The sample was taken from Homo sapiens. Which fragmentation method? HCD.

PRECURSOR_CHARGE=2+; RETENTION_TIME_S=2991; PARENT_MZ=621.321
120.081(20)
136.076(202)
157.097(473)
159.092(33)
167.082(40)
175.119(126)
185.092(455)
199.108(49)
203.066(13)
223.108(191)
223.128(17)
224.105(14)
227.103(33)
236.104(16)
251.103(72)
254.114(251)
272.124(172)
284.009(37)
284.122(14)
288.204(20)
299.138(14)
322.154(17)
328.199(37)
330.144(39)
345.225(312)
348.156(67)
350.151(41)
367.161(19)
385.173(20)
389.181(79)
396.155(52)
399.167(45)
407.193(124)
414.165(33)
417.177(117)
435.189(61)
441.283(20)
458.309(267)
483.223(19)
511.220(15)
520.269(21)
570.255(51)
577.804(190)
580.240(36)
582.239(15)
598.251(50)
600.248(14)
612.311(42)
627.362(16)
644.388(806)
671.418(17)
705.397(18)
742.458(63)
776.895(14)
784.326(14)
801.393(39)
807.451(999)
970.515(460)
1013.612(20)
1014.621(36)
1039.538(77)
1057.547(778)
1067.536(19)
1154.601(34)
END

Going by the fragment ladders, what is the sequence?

Precursor at m/z 621.321 and 2+, hence neutral mass 1240.627 Da.

Beginning at water plus a proton (19.018), read the y ions from the C-terminus:
y1 175.119: +156.101 = R
y2 288.204: +113.085 = L/I
y3 345.225: +57.021 = G
y4 458.309: +113.084 = L/I
y5 644.388: +186.079 = W
y6 807.451: +163.063 = Y
y7 970.515: +163.064 = Y
y8 1057.547: +87.032 = S
y9 1154.601: +97.054 = P
Whole peptide (MH+) minus the last y ion: 87.03 = S

b ladder (N-terminus first), start = proton (1.007):
b2 185.092: +184.085 = a gap, perhaps P + S
b3 272.124: +87.032 = S
b4 435.189: +163.065 = Y
b5 598.251: +163.062 = Y
b6 784.326: +186.075 = W

The peptide that matches is SPSYYWIGIR, with a calculated mass of 1240.624 Da. The mass differences alone cannot distinguish L from I.

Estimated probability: 99%
Assignments: 175.119 is y1, 288.204 is y2, 345.225 is y3, 458.309 is y4, 644.388 is y5, 807.451 is y6, 970.515 is y7, 1057.547 is y8, 1154.601 is y9, 577.804 is y9++, 185.092 is b2, 272.124 is b3, 435.189 is b4, 598.251 is b5, 784.326 is b6, 328.199 is y3-NH3, 441.283 is y4-NH3, 627.362 is y5-NH3, 1039.538 is y8-H2O, 520.269 is y8-H2O++, 167.082 is b2-H2O, 254.114 is b3-H2O, 417.177 is b4-H2O, 580.240 is b5-H2O, 157.097 is a2, 407.193 is a4, 570.255 is a5, 612.311 is prec-H2O++, 223.108 is int. SY-CO, 251.103 is int. SY, 322.154 is int. YW-CO, 330.144 is int. PSY-H2O, 348.156 is int. PSY, 350.151 is int. YW, 396.155 is int. SYY-H2O, 414.165 is int. SYY, 511.220 is int. PSYY, 600.248 is int. SYYW, 136.076 is imm(Y), 159.092 is imm(W)